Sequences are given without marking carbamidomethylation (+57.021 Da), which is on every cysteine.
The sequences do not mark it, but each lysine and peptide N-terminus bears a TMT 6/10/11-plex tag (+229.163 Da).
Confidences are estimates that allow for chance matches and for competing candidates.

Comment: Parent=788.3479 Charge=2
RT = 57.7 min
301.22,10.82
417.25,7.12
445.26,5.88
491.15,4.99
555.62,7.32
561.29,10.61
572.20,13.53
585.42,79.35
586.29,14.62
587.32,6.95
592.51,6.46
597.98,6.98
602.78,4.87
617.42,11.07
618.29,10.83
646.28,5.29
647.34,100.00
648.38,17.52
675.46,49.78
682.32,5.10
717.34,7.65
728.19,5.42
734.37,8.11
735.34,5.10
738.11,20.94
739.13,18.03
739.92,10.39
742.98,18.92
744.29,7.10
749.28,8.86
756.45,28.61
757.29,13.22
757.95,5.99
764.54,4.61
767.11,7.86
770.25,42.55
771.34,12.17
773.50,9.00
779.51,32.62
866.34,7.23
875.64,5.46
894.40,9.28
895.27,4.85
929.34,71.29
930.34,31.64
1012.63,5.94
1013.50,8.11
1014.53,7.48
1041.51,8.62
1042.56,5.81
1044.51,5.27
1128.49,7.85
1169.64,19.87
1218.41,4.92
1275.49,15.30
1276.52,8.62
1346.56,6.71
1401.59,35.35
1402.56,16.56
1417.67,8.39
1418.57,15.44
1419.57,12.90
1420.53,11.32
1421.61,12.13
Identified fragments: 682.32 [y6+], 929.34 [y8+ +SC], 1044.51 [y9+ +D], 1218.41 [y11+ +SS], 1275.49 [y12+ +G], 301.22 [b1+ +A], 445.26 [b3+ +GS], 647.34 [b5+ +SD], 734.37 [b6+ +S], 894.40 [b7+ +C], 1041.51 [b8+ +F], 1128.49 [b9+ +S], 1401.59 [b12+ +GTD], 717.34 [b6-NH3+], 417.25 [a3+], 866.34 [a7+], 1013.50 [a8+], 779.51 [parent-H2O++], 648.38 [b5+ isotope], 895.27 [b7+ isotope], 930.34 [y8+ isotope], 1042.56 [b8+ isotope], 1276.52 [y12+ isotope], 1402.56 [b12+ isotope]
ID: AGSSDSCFSGTDR (0.99)
PTMs: only the fixed ones; Theoretical neutral mass: 1574.6834 Da; Explained intensity: 44%; Bonds covered: 10 of 12; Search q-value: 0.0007; Protein: Pecanex-like protein 3 (PCNX3, Q9H6A9); Position in protein: 295-307

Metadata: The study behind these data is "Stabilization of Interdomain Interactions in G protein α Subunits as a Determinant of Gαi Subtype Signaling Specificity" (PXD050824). The sample is from Homo sapiens. Proteins were cut into peptides with trypsin. Data were collected with CID fragmentation on Orbitrap Fusion. Fragment tolerance: 0.5 m/z.